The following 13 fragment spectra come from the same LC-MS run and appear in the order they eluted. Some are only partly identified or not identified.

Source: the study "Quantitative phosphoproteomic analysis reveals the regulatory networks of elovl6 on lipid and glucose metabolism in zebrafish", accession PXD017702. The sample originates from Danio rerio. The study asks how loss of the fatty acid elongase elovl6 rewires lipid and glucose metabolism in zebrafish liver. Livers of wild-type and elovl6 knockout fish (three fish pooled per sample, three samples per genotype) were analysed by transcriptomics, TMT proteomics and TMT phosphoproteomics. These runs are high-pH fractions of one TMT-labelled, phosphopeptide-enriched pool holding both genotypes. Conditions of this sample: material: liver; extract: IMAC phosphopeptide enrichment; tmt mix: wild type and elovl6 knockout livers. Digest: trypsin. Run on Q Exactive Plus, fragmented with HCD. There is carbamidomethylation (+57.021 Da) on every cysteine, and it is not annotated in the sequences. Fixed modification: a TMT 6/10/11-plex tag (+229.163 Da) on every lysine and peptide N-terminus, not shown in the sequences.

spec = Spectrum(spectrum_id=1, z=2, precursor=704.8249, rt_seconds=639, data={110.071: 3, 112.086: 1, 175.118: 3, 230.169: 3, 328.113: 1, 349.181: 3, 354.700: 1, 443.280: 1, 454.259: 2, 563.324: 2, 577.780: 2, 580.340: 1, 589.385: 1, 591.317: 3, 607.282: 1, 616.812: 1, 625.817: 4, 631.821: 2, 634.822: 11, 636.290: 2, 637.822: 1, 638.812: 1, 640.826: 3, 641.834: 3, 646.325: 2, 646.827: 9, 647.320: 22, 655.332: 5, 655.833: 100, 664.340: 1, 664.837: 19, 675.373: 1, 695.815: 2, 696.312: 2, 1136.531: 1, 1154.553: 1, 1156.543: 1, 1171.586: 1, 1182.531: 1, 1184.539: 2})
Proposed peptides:
1) GYRS[Phospho]SAESSR [likely, 70%]
2) GY[Phospho]RSSAESSR [long shot, 15%]
Same sequence; the site is what is uncertain.
Marked peaks, assuming the first:
R-NH3 immonium 112.086
y1+ 175.118
whole tag 230.169
y3+ 349.181
y6+ 636.290
precursor-H3PO4++ 655.833
b4-H3PO4+ 675.373
precursor-H2O++ 695.815
precursor-NH3++ 696.312
b9-H3PO4+ 1136.531

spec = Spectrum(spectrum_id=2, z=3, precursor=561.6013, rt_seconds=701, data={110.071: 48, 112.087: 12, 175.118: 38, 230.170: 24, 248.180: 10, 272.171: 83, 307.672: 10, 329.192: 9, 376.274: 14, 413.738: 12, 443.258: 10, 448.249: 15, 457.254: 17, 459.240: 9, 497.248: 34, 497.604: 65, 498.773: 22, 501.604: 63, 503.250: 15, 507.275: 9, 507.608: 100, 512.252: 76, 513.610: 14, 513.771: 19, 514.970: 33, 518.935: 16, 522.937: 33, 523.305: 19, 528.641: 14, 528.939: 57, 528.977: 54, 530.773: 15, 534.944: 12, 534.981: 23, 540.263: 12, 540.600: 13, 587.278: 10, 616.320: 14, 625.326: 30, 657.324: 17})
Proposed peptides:
1) RGPSGAASM[Oxidation]PSS[Phospho]PR [likely, 80%]
2) RGPSGAASM[Oxidation]PS[Phospho]SPR [long shot, 5%]
Same sequence; the site is what is uncertain.
Marked peaks, assuming the first:
R-NH3 immonium 112.087
y1+ 175.118
whole tag 230.170
y2+ 272.171
b7++ 413.738
b8-H2O++ 448.249
b8++ 457.254
precursor-H3PO4+++ 528.939
b9++ 530.773
precursor-CH4SO+++ 540.263
precursor-CH4SO+++ isotope 540.600
b12-H3PO4++ 657.324

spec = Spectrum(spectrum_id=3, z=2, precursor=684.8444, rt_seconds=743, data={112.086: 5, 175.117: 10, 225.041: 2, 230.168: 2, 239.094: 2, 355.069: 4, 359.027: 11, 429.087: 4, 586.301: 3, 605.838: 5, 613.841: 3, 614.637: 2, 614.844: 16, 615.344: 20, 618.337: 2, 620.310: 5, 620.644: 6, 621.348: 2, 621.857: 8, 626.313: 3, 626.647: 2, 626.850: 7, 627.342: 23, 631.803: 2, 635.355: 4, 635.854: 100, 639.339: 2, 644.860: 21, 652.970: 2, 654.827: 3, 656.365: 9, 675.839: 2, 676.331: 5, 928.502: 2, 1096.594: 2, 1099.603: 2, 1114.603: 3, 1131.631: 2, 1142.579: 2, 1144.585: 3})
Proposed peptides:
1) SRNS[Phospho]PITER [likely, 70%]
2) S[Phospho]RNSPITER [long shot, 15%]
Same sequence; the site is what is uncertain.
Marked peaks, assuming the first:
R-NH3 immonium 112.086
y1+ 175.117
whole tag 230.168
y5+ 615.344
precursor-H3PO4++ 635.854
b4-H3PO4+ 656.365
precursor-H2O++ 675.839
precursor-NH3++ 676.331
b8-H3PO4+ 1096.594

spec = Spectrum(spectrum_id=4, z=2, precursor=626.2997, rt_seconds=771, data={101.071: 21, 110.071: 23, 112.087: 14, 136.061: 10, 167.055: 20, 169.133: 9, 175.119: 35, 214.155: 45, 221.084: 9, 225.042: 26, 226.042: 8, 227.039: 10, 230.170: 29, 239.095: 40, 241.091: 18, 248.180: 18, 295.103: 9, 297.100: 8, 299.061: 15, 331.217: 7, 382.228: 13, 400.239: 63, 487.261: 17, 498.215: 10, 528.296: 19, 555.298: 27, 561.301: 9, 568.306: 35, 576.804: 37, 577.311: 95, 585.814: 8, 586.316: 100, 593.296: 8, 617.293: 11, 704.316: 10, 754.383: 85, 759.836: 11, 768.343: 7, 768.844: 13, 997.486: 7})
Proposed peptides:
1) TS[Phospho]PPEQQR [very likely, 90%]
Marked peaks:
Q immonium 101.071
R-NH3 immonium 112.087
y1+ 175.119
whole tag 230.170
b1+ 331.217
b2-H3PO4+ 400.239
b2+ 498.215
precursor-H3PO4++ 577.311
precursor-H2O++ 617.293
y6+ 754.383

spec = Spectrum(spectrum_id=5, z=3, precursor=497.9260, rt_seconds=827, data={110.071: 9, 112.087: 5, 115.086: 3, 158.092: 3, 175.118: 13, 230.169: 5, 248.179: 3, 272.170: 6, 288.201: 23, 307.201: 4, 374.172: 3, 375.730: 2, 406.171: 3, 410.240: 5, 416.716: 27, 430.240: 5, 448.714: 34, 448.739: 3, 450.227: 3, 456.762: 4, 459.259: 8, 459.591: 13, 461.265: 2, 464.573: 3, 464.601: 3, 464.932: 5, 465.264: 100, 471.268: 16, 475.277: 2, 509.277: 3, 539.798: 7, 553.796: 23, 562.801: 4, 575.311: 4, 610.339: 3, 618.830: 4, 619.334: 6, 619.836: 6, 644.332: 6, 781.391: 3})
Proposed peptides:
1) INRHS[Phospho]SAEIR [very likely, 95%]
Marked peaks:
H immonium 110.071
R-NH3 immonium 112.087
y1-NH3+ 158.092
y1+ 175.118
whole tag 230.169
y2+ 288.201
b3++ 307.201
b4++ 375.730
b5-H3PO4++ 410.240
b5-H2O++ 450.227
precursor-H3PO4+++ 465.264
b8-H3PO4++ 553.796
y5+ 575.311
b9-H3PO4++ 610.339
y6-H3PO4+ 644.332
y7-H3PO4+ 781.391

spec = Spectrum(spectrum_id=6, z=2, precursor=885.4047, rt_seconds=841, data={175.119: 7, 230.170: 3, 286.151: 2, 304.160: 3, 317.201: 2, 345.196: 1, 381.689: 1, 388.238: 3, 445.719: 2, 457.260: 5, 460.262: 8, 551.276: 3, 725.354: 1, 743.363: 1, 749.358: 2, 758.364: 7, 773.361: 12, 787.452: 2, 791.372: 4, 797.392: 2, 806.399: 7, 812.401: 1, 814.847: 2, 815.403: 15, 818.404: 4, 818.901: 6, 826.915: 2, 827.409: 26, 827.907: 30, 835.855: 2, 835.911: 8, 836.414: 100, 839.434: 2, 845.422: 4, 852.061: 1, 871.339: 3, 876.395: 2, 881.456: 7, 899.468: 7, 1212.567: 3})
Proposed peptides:
1) SAS[Phospho]GSGDAGPVDRER [likely, 80%]
2) SASGS[Phospho]GDAGPVDRER [long shot, 20%]
Same sequence; the site is what is uncertain.
Marked peaks, assuming the first:
y1+ 175.119
whole tag 230.170
y2-H2O+ 286.151
y2+ 304.160
b1+ 317.201
b2+ 388.238
b3-H3PO4+ 457.260
y3+ 460.262
b14-H3PO4++ 749.358
b7-H3PO4+ 773.361
precursor-H3PO4++ 836.414
b7+ 871.339
precursor-H2O++ 876.395
y8-H2O+ 881.456
y8+ 899.468
b12-H3PO4+ 1212.567

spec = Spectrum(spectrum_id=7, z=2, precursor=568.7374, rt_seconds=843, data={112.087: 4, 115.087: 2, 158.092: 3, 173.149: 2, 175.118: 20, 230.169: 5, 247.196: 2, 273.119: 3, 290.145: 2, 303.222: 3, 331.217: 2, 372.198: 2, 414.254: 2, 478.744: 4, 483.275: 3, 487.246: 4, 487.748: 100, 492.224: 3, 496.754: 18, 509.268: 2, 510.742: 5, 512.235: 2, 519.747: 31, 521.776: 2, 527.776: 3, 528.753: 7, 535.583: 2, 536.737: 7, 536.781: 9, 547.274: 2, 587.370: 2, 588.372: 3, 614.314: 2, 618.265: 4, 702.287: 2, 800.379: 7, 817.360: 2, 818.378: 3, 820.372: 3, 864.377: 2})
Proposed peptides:
1) TM[Oxidation]S[Phospho]MADR [very likely, 95%]
Marked peaks:
R-NH3 immonium 112.087
y1-NH3+ 158.092
y1+ 175.118
whole tag 230.169
y2-NH3+ 273.119
y2+ 290.145
a1+ 303.222
b1+ 331.217
b2-CH4SO+ 414.254
y4+ 492.224
precursor-H3PO4++ 519.747
precursor-CH4SO++ 536.737
b3-H3PO4+ 547.274
b6-H3PO4+ 864.377

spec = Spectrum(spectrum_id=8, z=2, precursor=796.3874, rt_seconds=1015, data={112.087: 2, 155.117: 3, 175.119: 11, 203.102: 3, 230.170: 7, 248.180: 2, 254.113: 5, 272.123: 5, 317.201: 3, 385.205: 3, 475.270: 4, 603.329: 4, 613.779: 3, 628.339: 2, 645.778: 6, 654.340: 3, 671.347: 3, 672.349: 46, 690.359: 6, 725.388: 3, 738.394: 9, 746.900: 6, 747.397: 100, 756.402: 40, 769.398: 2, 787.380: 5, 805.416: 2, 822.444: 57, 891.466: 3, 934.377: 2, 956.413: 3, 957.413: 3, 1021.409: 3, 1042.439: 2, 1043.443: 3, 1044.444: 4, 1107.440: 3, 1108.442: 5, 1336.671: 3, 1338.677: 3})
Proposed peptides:
1) SGTQS[Phospho]PPPVQER [near certain, 99%]
Marked peaks:
R-NH3 immonium 112.087
y1+ 175.119
whole tag 230.170
b1+ 317.201
b3+ 475.270
b4+ 603.329
y5+ 628.339
b5-H3PO4+ 672.349
y6+ 725.388
precursor-H3PO4++ 747.397
b6-H3PO4+ 769.398
precursor-H2O++ 787.380
y7-NH3+ 805.416
y7+ 822.444
y8-H3PO4+ 891.466

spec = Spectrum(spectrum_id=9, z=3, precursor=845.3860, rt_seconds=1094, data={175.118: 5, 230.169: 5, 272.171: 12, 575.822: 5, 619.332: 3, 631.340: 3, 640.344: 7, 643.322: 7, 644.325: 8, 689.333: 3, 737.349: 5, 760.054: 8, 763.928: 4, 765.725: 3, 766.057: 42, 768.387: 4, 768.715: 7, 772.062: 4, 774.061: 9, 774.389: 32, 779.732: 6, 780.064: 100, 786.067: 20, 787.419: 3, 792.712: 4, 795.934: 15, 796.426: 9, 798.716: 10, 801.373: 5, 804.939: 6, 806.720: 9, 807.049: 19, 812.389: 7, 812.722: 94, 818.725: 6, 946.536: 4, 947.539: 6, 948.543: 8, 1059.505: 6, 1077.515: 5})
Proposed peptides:
1) S[Phospho]RLSCEDEERPIASRS[Phospho]PR [toss-up, 50%]
2) SRLS[Phospho]CEDEERPIASRS[Phospho]PR [long shot, 25%]
3) S[Phospho]RLSCEDEERPIAS[Phospho]RSPR [long shot, 5%]
Same sequence; the site is what is uncertain.
Marked peaks, assuming the first:
y1+ 175.118
whole tag 230.169
y2+ 272.171
y10-H3PO4++ 575.822
y11-H3PO4++ 640.344
y11++ 689.333
b10-H3PO4++ 737.349
precursor-H3PO4+++ 812.722
b7-H3PO4+ 1059.505

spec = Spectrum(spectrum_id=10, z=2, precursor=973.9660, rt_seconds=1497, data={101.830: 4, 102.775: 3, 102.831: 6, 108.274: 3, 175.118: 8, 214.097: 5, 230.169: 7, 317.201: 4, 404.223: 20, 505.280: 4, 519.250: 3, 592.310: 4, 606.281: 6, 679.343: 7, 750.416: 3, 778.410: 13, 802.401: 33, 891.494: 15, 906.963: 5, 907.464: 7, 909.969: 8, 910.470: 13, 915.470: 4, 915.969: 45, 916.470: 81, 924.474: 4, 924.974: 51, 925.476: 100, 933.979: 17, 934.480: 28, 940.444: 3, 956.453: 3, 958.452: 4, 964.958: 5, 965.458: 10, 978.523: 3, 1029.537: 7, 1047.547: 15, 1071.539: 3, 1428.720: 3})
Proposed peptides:
1) SSTSSVISS[Phospho]PVSDQTR [near certain, 99%]
Marked peaks:
y1+ 175.118
whole tag 230.169
b1+ 317.201
y3+ 404.223
b3+ 505.280
y4+ 519.250
b4+ 592.310
y5+ 606.281
b5+ 679.343
a6+ 750.416
b6+ 778.410
y7+ 802.401
b7+ 891.494
precursor-H3PO4++ 924.974
precursor-H3PO4++ isotope 925.476
y9-H3PO4+ 958.452
precursor-H2O++ 964.958
precursor-H2O++ isotope 965.458
b8+ 978.523
b9-H3PO4+ 1047.547
y10-H3PO4+ 1071.539

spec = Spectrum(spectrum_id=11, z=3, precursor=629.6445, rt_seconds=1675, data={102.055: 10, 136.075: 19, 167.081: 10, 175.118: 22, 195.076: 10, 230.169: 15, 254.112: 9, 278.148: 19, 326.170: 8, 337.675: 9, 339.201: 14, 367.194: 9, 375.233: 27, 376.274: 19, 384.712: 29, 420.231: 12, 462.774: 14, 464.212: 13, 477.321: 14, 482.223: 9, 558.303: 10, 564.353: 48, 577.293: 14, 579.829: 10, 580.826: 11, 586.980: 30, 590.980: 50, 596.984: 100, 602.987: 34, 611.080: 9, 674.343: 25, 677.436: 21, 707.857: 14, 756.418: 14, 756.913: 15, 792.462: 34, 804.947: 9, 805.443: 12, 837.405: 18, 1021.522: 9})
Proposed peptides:
1) ERPSS[Phospho]AIYPSDSLR [likely, 75%]
2) ERPS[Phospho]SAIYPSDSLR [long shot, 25%]
Same sequence; the site is what is uncertain.
Marked peaks, assuming the first:
E immonium 102.055
Y immonium 136.075
y1+ 175.118
whole tag 230.169
y6++ 337.675
y3+ 375.233
b5-H3PO4++ 384.712
b6-H3PO4++ 420.231
b8-H3PO4++ 558.303
y5+ 577.293
precursor-H3PO4+++ 596.984
y6+ 674.343
b11-H3PO4++ 707.857
y7+ 837.405
y9+ 1021.522

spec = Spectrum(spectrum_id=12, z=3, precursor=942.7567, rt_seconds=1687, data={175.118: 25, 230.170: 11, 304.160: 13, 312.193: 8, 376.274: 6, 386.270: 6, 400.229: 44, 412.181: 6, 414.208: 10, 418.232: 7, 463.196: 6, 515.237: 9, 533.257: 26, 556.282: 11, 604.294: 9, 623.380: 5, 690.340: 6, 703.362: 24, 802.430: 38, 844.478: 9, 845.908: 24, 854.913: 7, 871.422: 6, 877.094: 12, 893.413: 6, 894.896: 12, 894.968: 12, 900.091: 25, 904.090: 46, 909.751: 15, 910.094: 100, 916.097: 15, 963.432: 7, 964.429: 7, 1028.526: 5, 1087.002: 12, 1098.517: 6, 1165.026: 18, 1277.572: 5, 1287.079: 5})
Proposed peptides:
1) GMDAVVPEGQVGSQDSDRDSS[Phospho]PQR [very likely, 85%]
Marked peaks:
y1+ 175.118
whole tag 230.170
y3+ 400.229
internal PEGQ 412.181
y7-H3PO4++ 414.208
b2+ 418.232
y7++ 463.196
y9-H3PO4++ 515.237
b3+ 533.257
y5-H3PO4+ 556.282
b4+ 604.294
b5+ 703.362
b6+ 802.430
precursor-H3PO4+++ 910.094
b8+ 1028.526
b19++ 1087.002
y21-H3PO4++ 1098.517
b21-H3PO4++ 1165.026
b23-H3PO4++ 1277.572

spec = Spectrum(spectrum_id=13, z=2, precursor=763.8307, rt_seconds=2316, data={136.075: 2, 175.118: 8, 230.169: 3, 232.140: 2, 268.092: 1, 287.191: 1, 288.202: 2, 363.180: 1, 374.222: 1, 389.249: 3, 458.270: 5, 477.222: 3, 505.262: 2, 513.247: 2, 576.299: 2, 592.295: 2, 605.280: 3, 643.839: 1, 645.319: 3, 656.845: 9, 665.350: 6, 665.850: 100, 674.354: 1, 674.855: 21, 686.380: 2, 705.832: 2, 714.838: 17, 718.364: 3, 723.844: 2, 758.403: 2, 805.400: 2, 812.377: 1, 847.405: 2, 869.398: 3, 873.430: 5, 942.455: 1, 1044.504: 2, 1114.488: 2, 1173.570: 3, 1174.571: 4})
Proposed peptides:
1) GSMAS[Phospho]LDS[Phospho]TLR [very likely, 95%]
Marked peaks:
y1+ 175.118
whole tag 230.169
b1+ 287.191
y2+ 288.202
b2+ 374.222
y3+ 389.249
y4-H3PO4+ 458.270
b3+ 505.262
b4+ 576.299
b5-H3PO4+ 645.319
y6-H3PO4+ 686.380
precursor-H3PO4++ 714.838
b6-H3PO4+ 758.403
b7-H3PO4+ 873.430